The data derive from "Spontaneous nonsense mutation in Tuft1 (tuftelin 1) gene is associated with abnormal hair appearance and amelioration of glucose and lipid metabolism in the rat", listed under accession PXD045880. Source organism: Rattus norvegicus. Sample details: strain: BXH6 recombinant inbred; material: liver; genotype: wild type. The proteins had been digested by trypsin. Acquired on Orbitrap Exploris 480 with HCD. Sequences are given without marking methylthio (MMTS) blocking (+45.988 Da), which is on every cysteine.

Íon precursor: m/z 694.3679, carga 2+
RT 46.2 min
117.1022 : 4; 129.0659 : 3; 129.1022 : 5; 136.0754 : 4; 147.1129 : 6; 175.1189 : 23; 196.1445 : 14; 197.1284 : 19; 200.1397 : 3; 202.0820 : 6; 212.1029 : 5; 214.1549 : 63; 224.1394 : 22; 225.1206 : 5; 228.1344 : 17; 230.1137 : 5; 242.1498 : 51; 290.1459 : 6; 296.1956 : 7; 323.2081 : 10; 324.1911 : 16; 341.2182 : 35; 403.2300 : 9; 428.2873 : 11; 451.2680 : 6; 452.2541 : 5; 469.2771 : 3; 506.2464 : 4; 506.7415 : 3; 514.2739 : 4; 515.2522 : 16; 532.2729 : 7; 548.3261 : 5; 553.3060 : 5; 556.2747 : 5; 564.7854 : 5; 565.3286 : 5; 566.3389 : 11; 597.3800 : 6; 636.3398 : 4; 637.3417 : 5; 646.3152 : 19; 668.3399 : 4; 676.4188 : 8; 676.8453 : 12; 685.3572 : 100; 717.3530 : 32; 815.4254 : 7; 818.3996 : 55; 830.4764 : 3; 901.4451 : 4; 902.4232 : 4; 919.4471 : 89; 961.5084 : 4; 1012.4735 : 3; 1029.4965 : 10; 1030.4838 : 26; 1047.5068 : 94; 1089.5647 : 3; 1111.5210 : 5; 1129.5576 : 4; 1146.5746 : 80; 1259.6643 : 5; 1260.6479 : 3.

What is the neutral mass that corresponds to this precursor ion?
Using (m/z − 1.00728) × 2, the mass is 1386.721 Da.

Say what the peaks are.
y1 175.1189, y2 290.1459, y3 403.2300, y4 532.2729, y5 646.3152, y6 717.3530, y7 818.3996, y8 919.4471, y9 1047.5068, y10 1146.5746, y11 1259.6643, b2 242.1498, b3 341.2182, b4 469.2771, y8-H2O 901.4451, y8-NH3 902.4232, y9-H2O 1029.4965, y9-NH3 1030.4838, y10-NH3 1129.5576, y10-H2O++ 564.7854, b2-H2O 224.1394, b2-NH3 225.1206, b3-H2O 323.2081, b3-NH3 324.1911, b4-H2O 451.2680, b4-NH3 452.2541, a2 214.1549, prec-H2O++ 685.3572, internal VQ-CO 200.1397, internal QT-H2O 212.1029, internal VQ 228.1344, internal QT 230.1137

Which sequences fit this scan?
QLVQTTANELDR
Match probability: 99%

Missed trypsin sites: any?
There are none.

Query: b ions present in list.
b2, b3 and b4.

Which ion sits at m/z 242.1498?
It is b2 at m/z 242.1498: the first 2 residues (QL), charge 1+.